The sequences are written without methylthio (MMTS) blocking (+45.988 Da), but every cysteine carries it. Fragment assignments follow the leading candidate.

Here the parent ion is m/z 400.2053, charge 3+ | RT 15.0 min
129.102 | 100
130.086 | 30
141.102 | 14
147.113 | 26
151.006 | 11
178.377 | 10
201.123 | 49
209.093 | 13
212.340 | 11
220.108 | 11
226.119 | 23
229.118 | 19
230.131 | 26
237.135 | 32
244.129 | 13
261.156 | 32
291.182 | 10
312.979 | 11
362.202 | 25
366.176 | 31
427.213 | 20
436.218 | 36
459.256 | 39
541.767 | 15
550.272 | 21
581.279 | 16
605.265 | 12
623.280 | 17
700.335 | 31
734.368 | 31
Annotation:
y1 147.113
y2 261.156
y3 362.202
y4 459.256
y4++ 230.131
y7 734.368
y8++ 436.218
y10++ 550.272
b2 229.118
y1-H2O 129.102
y1-NH3 130.086
y2-NH3 244.129
y8-H2O++ 427.213
a2 201.123
int VH 237.135
int EVH 366.176
Possible identities:
1. VEVHSSTPTNK - 99%
Modifications: none; Molecular formula: C50H83N15O19; Monoisotopic mass: 1197.5990 Da; Precursor error: -4.1 ppm; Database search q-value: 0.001; Order not fixed by the main ion series: S5-T7

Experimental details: The sample originates from Marchantia polymorpha. Digestion of the proteins employed trypsin. Setup: Orbitrap Exploris 480, HCD.